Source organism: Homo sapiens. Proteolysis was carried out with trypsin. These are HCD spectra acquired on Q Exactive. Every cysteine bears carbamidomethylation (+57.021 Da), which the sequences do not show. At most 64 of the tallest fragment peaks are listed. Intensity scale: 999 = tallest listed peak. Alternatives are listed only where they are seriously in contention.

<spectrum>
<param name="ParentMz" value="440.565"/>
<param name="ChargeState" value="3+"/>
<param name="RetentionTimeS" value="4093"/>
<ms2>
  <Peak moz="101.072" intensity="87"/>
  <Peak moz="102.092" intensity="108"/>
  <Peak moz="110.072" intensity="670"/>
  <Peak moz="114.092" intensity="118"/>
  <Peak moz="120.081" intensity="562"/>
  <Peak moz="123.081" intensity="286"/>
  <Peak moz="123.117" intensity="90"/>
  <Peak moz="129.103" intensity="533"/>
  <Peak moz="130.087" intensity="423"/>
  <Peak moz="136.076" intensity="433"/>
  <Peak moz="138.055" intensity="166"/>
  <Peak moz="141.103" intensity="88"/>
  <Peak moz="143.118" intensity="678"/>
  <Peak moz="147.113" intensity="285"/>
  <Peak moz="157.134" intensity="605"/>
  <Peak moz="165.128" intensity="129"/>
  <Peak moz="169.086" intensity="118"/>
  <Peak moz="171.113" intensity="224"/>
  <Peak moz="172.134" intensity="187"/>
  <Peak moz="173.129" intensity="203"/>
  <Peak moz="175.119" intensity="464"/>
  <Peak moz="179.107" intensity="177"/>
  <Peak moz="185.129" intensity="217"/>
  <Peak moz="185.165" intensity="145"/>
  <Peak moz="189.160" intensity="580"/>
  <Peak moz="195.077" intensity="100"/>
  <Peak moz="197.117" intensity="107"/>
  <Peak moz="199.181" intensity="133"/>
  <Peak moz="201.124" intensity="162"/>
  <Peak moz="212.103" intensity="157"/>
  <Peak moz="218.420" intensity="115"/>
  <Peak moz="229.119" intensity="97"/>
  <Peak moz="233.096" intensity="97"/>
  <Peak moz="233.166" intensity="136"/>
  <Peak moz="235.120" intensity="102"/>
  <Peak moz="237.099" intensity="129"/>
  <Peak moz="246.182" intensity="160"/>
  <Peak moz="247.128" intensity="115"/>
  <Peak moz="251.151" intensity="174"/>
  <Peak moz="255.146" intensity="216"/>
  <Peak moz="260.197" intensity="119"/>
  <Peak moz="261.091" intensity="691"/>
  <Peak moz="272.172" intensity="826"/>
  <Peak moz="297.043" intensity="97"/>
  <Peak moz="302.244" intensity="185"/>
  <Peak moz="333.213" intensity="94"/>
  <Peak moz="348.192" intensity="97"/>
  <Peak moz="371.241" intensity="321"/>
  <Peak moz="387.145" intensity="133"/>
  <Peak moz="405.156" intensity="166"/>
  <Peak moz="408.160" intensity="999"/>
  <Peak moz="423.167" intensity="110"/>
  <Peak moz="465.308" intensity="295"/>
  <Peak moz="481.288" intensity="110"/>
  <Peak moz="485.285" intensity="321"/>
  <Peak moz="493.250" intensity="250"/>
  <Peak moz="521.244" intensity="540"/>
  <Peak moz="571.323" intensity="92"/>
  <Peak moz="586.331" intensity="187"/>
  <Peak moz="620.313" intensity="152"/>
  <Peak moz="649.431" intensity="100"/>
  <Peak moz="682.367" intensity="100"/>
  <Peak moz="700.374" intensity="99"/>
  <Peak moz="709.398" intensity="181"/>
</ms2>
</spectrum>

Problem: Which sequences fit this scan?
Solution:
#1 P[+15.9949]M[+15.9949]FIVNTNVPR (probable, 90%)

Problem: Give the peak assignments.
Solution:
y1: 175.119
y2: 272.172
y3: 371.241
y4: 485.285
y5: 586.331
y6: 700.374
b2: 261.091
b3: 408.160
b4: 521.244
b5: 620.313
y2-NH3: 255.146
y6-H2O: 682.367
a2: 233.096
a4: 493.250
immonium F: 120.081

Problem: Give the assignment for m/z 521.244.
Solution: Ion b4 is the peak at m/z 521.244: the first 4 residues (PMFI), charge 1+.

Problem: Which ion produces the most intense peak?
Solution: m/z 408.160 = b3; the first 3 residues (PMF), charge 1+.

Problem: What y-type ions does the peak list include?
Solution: y1, y2, y3, y4, y5 and y6.

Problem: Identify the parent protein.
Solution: Macrophage migration inhibitory factor (MIF, P14174), residues 2 to 12.